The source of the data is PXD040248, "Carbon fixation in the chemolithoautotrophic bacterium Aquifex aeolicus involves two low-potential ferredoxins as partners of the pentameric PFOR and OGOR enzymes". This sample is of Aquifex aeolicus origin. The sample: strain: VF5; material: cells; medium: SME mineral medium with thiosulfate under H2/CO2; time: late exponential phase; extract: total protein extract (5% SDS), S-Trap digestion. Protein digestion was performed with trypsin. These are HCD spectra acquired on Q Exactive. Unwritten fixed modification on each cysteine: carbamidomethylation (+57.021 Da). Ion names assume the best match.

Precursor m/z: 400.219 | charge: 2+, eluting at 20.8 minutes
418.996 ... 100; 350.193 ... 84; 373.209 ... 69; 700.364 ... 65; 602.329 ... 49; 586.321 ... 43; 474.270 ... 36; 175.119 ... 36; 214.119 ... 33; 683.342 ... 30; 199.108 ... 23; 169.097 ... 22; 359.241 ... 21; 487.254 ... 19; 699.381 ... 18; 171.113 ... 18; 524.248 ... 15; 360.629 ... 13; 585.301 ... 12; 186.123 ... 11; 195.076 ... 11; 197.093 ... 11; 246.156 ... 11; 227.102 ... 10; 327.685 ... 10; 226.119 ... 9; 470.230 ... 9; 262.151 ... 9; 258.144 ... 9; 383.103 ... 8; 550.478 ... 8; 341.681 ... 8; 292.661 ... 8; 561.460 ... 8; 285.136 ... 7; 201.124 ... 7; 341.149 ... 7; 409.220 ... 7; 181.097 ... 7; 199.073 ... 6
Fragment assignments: a2 186.12; b2-NH3 197.09; b2 214.12; y2-H2O 258.14; int. NPE 341.15; y6-H2O 2+ 341.68; y3 373.21; b4-H2O 409.22; y4-NH3 470.23; y4 487.25; y5 586.32; y6-NH3 683.34; y6 700.36
Sequence: VNVNPEK
Conf.: 98%
Alternatives: none in contention
PTMs: none | Molecular formula: C34H58N10O12 | Theoretical neutral mass: 798.4236 Da | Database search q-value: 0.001 | Protein: Outer membrane protein assembly factor BamA (omp, O67326) | Residues: 353-359 | Precursor neutral mass: 798.423 Da | Order not fixed by the main ion series: P5-K7